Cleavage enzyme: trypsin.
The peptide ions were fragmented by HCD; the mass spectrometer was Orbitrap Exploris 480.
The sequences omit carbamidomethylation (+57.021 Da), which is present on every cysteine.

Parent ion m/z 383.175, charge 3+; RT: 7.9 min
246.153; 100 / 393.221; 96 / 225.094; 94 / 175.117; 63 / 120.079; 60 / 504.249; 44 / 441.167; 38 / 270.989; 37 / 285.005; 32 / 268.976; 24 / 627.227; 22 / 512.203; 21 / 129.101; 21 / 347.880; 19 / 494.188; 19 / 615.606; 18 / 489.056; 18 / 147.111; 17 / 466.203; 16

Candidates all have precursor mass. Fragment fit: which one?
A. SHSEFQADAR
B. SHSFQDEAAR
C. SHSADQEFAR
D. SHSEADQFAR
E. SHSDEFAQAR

D. How many b and y ions match? 4 for A, 3 for B, 4 for C, 7 for D and 3 for E.

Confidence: very strong
Ions assigned: {"246.153": "y2", "393.221": "y3", "225.094": "b2", "175.117": "y1", "120.079": "imm(F)", "504.249": "y4-NH3", "441.167": "b4", "627.227": "b6", "512.203": "b5", "494.188": "b5-H2O"}